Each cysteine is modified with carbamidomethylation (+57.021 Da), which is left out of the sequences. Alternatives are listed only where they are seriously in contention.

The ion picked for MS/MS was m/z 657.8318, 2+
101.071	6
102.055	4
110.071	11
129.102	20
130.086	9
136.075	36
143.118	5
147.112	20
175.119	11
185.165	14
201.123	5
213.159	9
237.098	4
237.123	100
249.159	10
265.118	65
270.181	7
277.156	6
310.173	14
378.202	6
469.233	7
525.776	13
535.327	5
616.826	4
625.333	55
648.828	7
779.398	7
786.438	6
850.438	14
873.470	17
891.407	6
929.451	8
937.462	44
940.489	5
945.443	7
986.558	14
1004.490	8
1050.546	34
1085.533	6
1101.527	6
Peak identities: {"147.112": "y1 +K", "535.327": "y4 +M(ox)LK", "779.398": "y6 +ED", "850.438": "y7 +A", "937.462": "y8 +S", "469.233": "y8^2+", "1050.546": "y9 +L", "525.776": "y9^2+", "265.118": "b2 +TY", "378.202": "b3 +L", "129.102": "y1-H2O", "130.086": "y1-NH3", "786.438": "y7-CH4SO", "873.470": "y8-CH4SO", "237.123": "a2", "648.828": "precursor-H2O^2+", "201.123": "internal LS", "249.159": "internal YL-CO", "277.156": "internal YL", "102.055": "imm E", "136.075": "imm Y"}
Putative peptide: TYLSAEDM(ox)LKK
Confidence in the match: very strong, 99%
Modifications: oxidation on M8
Theoretical neutral mass: 1313.6537 Da
Error: -3.5 ppm
Matched intensity: 69%
Backbone bonds with an ion: 6 of 10
Protein: NmrA-like domain-containing protein (AXG93_1487s1260, A0A176WN54)
Observed mass: 1313.649 Da

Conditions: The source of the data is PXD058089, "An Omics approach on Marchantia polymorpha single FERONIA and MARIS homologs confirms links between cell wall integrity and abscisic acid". The sample derives from Marchantia polymorpha. Sample details: run type: fraction series; material: thallus with rhizoids; pooled conditions: Tak-1, Tak-2, Mpfer-1, Mpmri-1; extract: strong cation exchange fractionation; fraction: SCX fraction 7. Proteolysis: trypsin. Run on Q Exactive Plus, fragmented with HCD.